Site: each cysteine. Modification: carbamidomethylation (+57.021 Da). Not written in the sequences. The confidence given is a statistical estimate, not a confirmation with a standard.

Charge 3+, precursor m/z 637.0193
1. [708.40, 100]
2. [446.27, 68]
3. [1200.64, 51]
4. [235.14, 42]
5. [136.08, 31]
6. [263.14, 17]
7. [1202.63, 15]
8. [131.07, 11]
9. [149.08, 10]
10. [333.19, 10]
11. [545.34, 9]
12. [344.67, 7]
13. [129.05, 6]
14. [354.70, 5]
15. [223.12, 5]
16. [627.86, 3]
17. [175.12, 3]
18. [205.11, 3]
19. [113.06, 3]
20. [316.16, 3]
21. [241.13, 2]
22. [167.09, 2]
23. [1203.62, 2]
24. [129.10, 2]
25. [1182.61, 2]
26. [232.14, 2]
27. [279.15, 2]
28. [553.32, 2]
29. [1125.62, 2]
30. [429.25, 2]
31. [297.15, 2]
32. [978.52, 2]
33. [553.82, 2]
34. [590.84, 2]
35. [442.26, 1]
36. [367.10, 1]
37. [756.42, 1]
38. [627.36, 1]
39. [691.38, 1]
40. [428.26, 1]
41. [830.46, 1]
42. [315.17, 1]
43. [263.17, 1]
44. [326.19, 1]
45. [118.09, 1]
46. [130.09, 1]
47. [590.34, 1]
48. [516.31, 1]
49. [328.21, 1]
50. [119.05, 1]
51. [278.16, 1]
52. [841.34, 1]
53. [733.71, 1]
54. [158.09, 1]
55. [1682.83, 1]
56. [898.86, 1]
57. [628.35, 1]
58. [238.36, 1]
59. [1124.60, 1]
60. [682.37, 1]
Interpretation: unknown
Measured neutral mass: 1908.036 Da

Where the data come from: Proteolysis was carried out with trypsin. Setup: Q Exactive, HCD.